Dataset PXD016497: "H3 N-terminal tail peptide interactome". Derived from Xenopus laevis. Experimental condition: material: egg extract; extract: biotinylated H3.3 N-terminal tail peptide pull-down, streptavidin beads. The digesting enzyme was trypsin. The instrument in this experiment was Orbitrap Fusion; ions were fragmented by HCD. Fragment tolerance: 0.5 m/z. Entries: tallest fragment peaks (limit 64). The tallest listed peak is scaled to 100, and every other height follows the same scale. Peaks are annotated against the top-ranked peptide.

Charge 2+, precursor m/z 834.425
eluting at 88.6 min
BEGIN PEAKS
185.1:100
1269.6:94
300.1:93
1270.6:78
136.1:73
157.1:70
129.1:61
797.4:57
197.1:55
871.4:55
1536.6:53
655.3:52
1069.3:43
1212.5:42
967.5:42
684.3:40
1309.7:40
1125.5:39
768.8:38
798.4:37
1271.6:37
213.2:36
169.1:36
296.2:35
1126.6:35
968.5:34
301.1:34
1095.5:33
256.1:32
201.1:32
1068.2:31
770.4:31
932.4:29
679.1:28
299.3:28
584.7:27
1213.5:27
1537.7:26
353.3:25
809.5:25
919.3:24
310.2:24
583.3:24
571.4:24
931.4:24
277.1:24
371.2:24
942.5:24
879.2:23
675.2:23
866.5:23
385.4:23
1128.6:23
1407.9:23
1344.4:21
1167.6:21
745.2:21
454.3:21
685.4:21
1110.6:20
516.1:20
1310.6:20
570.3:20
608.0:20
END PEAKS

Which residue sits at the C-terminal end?
Arginine, R.

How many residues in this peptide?
Residue count: 17.

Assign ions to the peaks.
583.3 → y5
684.3 → y6 +T
797.4 → y7 +L
967.5 → y9 +GI
1125.5 → y11 +GT
1212.5 → y12 +S
1269.6 → y13 +G
185.1 → b2 +AL
300.1 → b3 +D
871.4 → b10
157.1 → a2
371.2 → a4
1128.6 → a13
685.4 → y6 isotope
798.4 → y7 isotope
1126.6 → y11 isotope
1213.5 → y12 isotope
1270.6 → y13 isotope

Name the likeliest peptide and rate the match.
ALDVGSGTGILTACFSR [0.99]

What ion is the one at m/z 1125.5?
The ion y11 accounts for m/z 1125.5: the last 11 residues (GTGILTACFSR), charge 1+.